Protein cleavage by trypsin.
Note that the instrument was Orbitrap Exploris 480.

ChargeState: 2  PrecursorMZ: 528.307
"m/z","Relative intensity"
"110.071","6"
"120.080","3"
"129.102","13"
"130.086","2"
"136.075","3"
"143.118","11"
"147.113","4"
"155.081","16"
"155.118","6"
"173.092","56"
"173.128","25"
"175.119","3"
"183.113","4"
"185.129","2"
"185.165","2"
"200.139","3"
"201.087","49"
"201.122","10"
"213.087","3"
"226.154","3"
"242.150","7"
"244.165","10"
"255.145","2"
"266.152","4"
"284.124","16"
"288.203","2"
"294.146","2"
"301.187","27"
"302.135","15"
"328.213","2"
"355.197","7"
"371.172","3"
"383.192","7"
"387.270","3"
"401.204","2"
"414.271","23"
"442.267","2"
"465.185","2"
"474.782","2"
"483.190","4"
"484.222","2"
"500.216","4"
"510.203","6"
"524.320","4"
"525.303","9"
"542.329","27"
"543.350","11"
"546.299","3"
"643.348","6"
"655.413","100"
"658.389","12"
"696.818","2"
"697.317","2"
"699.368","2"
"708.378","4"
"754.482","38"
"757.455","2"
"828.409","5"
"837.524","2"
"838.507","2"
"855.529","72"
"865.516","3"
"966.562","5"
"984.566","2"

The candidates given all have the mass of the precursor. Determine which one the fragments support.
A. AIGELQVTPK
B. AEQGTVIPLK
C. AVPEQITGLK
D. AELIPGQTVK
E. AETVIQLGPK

Best fit: E

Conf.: very strong, 99%
Peak assignments:
y1-H2O: 129.102
y1-NH3: 130.086
y1: 147.113
GP internal: 155.081
a2: 173.092
TV-CO internal: 173.128
TV-H2O internal: 183.113
b2: 201.087
TV internal: 201.122
y2-H2O: 226.154
IQ internal: 242.150
y2: 244.165
b3-H2O: 284.124
y3: 301.187
b3: 302.135
y6++: 328.213
b4-H2O: 383.192
b4: 401.204
y4: 414.271
TVIQ internal: 442.267
y5-NH3: 525.303
y5: 542.329
y6: 655.413
y7: 754.482
y8-H2O: 837.524
y8-NH3: 838.507
y8: 855.529
y9-H2O: 966.562
y9: 984.566